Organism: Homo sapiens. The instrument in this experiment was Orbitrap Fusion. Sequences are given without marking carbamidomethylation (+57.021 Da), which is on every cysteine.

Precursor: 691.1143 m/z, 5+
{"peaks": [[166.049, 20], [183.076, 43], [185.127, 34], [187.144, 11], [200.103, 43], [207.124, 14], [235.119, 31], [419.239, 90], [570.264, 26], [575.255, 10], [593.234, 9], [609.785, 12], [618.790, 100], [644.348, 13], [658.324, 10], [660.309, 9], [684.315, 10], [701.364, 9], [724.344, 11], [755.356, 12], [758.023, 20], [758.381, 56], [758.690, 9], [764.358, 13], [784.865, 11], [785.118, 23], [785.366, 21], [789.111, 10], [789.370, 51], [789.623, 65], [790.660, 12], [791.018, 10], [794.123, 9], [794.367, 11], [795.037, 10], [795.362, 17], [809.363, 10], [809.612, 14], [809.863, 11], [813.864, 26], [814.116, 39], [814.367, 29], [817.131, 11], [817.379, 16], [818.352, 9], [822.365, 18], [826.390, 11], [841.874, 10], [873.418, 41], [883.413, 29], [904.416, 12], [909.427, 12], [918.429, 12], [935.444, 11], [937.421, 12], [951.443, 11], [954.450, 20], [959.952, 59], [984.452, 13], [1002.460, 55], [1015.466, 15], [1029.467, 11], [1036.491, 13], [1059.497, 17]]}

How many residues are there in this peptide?
Peptide length = 30 residues.

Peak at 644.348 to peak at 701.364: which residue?
Peak-to-peak difference 57.016; matches glycine (G), residue mass 57.021.

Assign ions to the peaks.
185.127: y1
419.239: y3
644.348: y5
701.364: y6
873.418: y8
1002.460: y9
570.264: y10 2+
618.790: y11 2+
200.103: b2
826.390: b7
883.413: b8
954.450: b9
918.429: b16 2+
984.452: y9-H2O
609.785: y11-H2O 2+
660.309: y12-H3PO4 2+
724.344: y13-H3PO4 2+
1029.467: y18-H3PO4 2+
183.076: b2-NH3
809.363: b7-NH3
937.421: b9-NH3
909.427: b16-H2O 2+
1059.497: b19-H3PO4 2+
207.124: int(PH-CO)
235.119: int(PH)
593.234: int(PHEDGG)

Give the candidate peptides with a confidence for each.
AQTTR[Label:13C(6)15N(4)]EEGAQTLEEDR[Label:13C(6)15N(4)]AQT[Phospho]PHEDGGPQPHR[Label:13C(6)15N(4)]
Probability correct: 95%
Lower-ranked matches: AQTTR[Label:13C(6)15N(4)]EEGAQT[Phospho]LEEDR[Label:13C(6)15N(4)]AQTPHEDGGPQPHR[Label:13C(6)15N(4)] 5%
These differ only in where the modification sits.

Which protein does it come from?
E3 ubiquitin-protein ligase TRIM56 (TRIM56, Q9BRZ2), residues 424 to 453.

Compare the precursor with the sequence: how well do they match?
m/z (calc) = 691.1138; error = +0.7 ppm.

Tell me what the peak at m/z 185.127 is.
m/z 185.127, ion y1, the last residue (R), charge 1+.

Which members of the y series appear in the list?
y1, y3, y5, y6, y8, y9, y10 and y11.